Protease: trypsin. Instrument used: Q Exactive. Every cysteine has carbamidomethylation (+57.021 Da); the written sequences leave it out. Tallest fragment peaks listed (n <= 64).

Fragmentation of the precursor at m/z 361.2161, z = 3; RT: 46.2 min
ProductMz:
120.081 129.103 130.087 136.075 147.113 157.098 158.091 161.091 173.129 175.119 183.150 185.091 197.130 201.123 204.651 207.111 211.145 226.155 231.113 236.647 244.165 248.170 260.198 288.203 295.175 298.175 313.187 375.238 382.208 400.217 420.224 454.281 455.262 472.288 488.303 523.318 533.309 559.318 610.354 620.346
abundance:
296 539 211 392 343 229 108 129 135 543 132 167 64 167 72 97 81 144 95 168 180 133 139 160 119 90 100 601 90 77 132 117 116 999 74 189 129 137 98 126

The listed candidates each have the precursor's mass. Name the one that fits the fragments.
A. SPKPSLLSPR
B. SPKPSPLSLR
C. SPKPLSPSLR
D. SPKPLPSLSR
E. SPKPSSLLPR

C, sequence SPKPLSPSLR. Matched b and y ions: 7 for A, 6 for B, 11 for C, 7 for D and 4 for E.

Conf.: 0.99
Fragment assignments:
mz,ion
472.29,y4
375.24,y3
175.12,y1
157.10,b3(2+)
523.32,b5
236.65,y4(2+)
185.09,b2
201.12,internal LS
288.20,y2
226.16,internal PK
559.32,y5
173.13,internal LS-CO
183.15,internal PL-CO
295.18,b3-H2O
454.28,y4-H2O
455.26,y4-NH3
158.09,y1-NH3
313.19,b3
610.35,b6
298.18,internal PLS
211.15,internal PL